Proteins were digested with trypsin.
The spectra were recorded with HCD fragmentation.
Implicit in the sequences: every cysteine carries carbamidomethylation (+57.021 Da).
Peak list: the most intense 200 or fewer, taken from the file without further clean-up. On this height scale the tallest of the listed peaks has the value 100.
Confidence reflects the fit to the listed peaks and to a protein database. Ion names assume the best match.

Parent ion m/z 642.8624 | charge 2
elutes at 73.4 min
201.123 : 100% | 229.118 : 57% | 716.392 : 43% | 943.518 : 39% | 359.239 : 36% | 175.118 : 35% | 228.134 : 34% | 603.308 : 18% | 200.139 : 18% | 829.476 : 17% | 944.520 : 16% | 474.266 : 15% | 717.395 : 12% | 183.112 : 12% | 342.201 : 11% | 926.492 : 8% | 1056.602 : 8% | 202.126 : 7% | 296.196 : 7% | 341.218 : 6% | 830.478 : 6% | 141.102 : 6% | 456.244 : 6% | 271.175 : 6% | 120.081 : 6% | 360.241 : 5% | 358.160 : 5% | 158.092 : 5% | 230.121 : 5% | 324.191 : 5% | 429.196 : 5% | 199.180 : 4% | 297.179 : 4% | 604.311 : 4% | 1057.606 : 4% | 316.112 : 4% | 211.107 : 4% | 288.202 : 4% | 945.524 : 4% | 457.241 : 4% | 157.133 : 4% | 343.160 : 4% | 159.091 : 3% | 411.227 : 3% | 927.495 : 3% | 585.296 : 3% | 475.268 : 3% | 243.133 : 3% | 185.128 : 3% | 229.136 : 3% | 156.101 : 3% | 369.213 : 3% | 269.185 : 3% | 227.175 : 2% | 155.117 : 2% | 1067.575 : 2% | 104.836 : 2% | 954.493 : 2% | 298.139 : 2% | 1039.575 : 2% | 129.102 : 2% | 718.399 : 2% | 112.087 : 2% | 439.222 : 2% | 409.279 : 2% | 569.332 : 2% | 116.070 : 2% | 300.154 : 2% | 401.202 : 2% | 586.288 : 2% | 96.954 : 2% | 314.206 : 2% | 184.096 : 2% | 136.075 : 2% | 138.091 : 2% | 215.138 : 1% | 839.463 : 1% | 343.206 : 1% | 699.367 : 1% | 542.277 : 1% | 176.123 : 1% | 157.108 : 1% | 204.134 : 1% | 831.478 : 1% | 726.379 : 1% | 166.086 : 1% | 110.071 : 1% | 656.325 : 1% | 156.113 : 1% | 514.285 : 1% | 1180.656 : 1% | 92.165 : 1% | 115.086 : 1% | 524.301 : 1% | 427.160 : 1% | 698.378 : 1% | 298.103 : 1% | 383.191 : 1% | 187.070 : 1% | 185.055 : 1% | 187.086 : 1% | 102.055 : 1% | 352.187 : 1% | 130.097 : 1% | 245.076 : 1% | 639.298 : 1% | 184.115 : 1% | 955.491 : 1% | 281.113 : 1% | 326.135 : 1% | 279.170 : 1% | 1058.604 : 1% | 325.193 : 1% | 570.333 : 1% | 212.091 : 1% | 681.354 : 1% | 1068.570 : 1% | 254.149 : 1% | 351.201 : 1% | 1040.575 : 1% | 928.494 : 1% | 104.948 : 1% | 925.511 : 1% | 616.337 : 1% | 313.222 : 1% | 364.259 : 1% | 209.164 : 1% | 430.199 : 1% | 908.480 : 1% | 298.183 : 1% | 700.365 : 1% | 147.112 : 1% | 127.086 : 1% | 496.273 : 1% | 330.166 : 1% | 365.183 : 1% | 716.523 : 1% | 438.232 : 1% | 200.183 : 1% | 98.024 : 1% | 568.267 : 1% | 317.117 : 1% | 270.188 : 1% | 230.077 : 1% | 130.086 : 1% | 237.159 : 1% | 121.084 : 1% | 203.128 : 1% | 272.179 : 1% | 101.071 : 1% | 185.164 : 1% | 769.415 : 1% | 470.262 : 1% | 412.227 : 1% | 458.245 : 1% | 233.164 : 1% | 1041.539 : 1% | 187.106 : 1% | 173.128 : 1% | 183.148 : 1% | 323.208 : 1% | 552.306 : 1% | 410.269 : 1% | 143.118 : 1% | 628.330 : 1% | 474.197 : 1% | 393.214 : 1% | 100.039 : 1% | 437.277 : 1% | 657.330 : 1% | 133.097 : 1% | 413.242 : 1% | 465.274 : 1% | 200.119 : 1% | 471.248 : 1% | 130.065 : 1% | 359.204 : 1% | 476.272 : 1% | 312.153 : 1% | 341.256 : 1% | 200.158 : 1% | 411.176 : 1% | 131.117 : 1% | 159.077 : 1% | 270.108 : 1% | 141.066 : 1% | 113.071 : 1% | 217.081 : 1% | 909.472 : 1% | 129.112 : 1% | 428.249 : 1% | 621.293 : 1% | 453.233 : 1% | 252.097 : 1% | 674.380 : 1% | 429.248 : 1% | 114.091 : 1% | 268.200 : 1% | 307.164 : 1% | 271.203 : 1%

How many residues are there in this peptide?
Peptide length = 11 residues.

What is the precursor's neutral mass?
1283.710 Da, the result of (m/z minus 1.00728) times 2.

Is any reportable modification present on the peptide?
No, there is none to report.

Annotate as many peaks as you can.
- 102.055: immonium E
- 112.087: immonium R-17
- 129.112: immonium R
- 157.108: y1-18
- 157.133: int(AI-28)
- 158.092: y1-17
- 159.077: int(DA-28)
- 175.118: y1
- 176.123: y1 isotope
- 185.128: int(AI)
- 187.070: int(DA)
- 199.180: int(LI-28)
- 200.139: int(IN-28)
- 201.123: a2
- 202.126: a2 isotope
- 203.128: a2 2nd isotope
- 211.107: b2-18
- 215.138: int(LE-28)
- 217.081: int(ED-28)
- 227.175: int(LI)
- 228.134: int(IN)
- 229.118: b2
- 229.136: int(IN) isotope
- 230.121: b2 isotope
- 243.133: int(LE)
- 245.076: int(ED)
- 271.175: y2-17
- 272.179: y2-17 isotope
- 288.202: y2
- 298.103: int(EDA-18)
- 300.154: int(DAI)
- 314.206: a3
- 316.112: int(EDA)
- 317.117: int(EDA) isotope
- 324.191: b3-18
- 325.193: b3-18 isotope
- 341.218: int(LIN)
- 342.201: b3
- 343.206: b3 isotope
- 358.160: int(LED)
- 359.239: y3
- 360.241: y3 isotope
- 428.249: a4
- 429.196: int(LEDA)
- 430.199: int(LEDA) isotope
- 438.232: b4-18
- 439.222: b4-17
- 456.244: b4
- 457.241: y4-17
- 458.245: y4-17 isotope
- 470.262: int(NILE)
- 474.266: y4
- 475.268: y4 isotope
- 476.272: y4 2nd isotope
- 552.306: b5-17
- 569.332: b5
- 570.333: b5 isotope
- 585.296: y5-18
- 603.308: y5
- 604.311: y5 isotope
- 698.378: y6-18
- 699.367: y6-17
- 700.365: y6-17 isotope
- 716.392: y6
- 717.395: y6 isotope
- 718.399: y6 2nd isotope
- 829.476: y7
- 830.478: y7 isotope
- 831.478: y7 2nd isotope
- 925.511: y8-18
- 943.518: y8
- 944.520: y8 isotope
- 945.524: y8 2nd isotope
- 1039.575: y9-17
- 1040.575: y9-17 isotope
- 1056.602: y9
- 1057.606: y9 isotope
- 1058.604: y9 2nd isotope

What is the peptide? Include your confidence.
DLINILEDAIR
How sure: confident

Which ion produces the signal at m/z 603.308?
The peak at m/z 603.308 comes from y5, that is, the last 5 residues (EDAIR), charge 1+.

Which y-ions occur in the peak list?
y1, y2, y3, y4, y5, y6, y7, y8 and y9.

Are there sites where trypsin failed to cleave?
No site was missed.

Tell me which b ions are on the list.
b2, b3, b4 and b5.